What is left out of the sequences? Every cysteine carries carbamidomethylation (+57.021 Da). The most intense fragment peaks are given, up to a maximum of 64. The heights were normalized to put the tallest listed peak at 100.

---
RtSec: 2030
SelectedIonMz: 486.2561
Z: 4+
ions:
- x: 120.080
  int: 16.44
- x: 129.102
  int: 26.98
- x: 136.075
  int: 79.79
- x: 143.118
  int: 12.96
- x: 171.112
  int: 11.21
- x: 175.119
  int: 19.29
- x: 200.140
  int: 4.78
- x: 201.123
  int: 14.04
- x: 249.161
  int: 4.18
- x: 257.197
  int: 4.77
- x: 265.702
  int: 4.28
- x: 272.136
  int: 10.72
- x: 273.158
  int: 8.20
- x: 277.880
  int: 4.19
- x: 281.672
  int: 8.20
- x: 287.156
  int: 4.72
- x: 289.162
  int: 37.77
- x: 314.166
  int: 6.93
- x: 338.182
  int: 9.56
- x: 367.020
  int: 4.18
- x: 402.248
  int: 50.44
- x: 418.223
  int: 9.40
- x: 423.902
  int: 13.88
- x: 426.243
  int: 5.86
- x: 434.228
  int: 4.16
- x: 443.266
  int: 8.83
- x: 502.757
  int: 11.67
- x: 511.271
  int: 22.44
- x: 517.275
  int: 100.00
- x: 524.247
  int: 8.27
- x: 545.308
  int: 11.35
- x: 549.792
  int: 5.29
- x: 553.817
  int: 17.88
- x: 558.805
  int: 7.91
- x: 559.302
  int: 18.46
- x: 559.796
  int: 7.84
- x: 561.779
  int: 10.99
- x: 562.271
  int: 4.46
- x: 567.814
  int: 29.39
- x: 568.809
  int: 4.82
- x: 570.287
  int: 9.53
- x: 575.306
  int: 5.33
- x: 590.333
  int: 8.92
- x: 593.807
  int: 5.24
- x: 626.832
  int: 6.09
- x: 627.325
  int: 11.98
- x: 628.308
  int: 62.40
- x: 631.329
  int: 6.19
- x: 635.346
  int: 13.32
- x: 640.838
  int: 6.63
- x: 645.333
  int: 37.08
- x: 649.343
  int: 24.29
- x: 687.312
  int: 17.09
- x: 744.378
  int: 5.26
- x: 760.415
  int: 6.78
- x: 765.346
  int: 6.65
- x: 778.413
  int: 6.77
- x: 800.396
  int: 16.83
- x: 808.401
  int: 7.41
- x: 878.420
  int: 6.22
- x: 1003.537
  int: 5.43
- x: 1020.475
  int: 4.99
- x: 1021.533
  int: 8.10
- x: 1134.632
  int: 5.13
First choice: KKADFSTKDIYQDLNR [0.99]
Mass error: -0.2 ppm
Share of listed intensity explained: 69%
Bond coverage: 11 of 15
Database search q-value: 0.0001
Protein match: DNA mismatch repair protein Msh2 (MSH2, P43246)
Position in protein: 228-243
Assigned peaks:
| m/z | ion |
|---|---|
| 175.119 | y(1) |
| 289.162 | y(2) |
| 402.248 | y(3) |
| 517.275 | y(4) |
| 645.333 | y(5) |
| 808.401 | y(6) |
| 257.197 | b(2) |
| 129.102 | b(2) 2+ |
| 443.266 | b(4) |
| 590.333 | b(5) |
| 778.413 | b(7) |
| 1021.533 | b(9) |
| 511.271 | b(9) 2+ |
| 1134.632 | b(10) |
| 567.814 | b(10) 2+ |
| 649.343 | b(11) 2+ |
| 272.136 | y(2)-NH3 |
| 627.325 | y(5)-H2O |
| 628.308 | y(5)-NH3 |
| 314.166 | y(5)-H2O 2+ |
| 426.243 | b(4)-NH3 |
| 287.156 | b(5)-NH3 2+ |
| 1003.537 | b(9)-H2O |
| 502.757 | b(9)-NH3 2+ |
| 558.805 | b(10)-H2O 2+ |
| 559.302 | b(10)-NH3 2+ |
| 640.838 | b(11)-NH3 2+ |
| 200.140 | int(KA) |
| 120.080 | imm. F |
| 136.075 | imm. Y |

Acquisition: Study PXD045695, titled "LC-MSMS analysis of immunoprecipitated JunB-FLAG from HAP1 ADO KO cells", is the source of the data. Sample species: Homo sapiens. Recorded for this sample: strain: HAP1; material: cells; genotype: ADO knockout, transfected with JUNB-FLAG plasmid; health: chronic myelogenous leukemia derived cell line; treatment: non-targeting control siRNA; dose: 25 nM siRNA; medium: IMDM; extract: JUNB-FLAG immunoprecipitation (Flag-Trap), Arg-C digest. Acquired on Orbitrap Eclipse with HCD.